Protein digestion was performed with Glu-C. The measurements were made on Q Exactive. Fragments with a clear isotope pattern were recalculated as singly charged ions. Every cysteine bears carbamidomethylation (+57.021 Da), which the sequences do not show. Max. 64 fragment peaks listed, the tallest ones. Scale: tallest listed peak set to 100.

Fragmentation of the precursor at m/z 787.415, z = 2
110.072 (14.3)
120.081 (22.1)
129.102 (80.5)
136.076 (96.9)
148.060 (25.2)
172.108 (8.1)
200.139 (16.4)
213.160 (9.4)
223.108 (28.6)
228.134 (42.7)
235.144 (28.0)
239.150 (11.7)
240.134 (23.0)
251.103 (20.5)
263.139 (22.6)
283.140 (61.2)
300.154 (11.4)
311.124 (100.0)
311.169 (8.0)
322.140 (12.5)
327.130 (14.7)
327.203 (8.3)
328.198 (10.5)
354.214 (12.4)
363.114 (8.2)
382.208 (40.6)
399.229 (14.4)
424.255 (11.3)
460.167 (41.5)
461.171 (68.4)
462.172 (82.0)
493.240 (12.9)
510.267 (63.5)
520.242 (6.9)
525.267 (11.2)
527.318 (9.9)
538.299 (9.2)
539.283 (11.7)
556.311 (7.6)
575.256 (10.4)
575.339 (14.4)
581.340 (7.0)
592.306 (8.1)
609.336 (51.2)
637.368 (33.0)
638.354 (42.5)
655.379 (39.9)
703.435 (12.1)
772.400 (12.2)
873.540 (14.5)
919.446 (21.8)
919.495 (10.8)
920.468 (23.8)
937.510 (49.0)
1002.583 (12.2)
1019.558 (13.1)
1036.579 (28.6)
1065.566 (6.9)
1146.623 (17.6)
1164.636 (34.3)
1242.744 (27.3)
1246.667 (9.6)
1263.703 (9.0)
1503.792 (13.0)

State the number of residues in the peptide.
The peptide has 14 residues.

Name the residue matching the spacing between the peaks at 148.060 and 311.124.
Taking the difference yields 163.064, in agreement with tyrosine (Y), residue mass 163.063.

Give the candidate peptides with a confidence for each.
QKAIDVPGQVQVYE (prob. 0.99)

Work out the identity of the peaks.
136.076 = immonium Y, 148.060 = y1, 200.139 = int KA, 228.134 = int QV, 235.144 = int VY-28, 239.150 = b2-18, 240.134 = b2-17, 263.139 = int VY, 283.140 = int PGQ, 300.154 = int AID, 311.124 = y2, 311.169 = b3-17, 327.203 = int VQV, 328.198 = b3, 382.208 = int VPGQ, 424.255 = b4-17, 510.267 = int PGQVQ, 520.242 = y4-18, 538.299 = b5-18, 539.283 = b5-17, 556.311 = b5, 609.336 = int PGQVQV, 637.368 = b6-18, 638.354 = b6-17, 655.379 = b6, 919.446 = y8, 919.495 = b9-18, 937.510 = b9, 1019.558 = b10-17, 1036.579 = b10, 1146.623 = b11-18, 1164.636 = b11, 1246.667 = b12-17, 1263.703 = b12

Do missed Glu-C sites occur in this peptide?
There are none.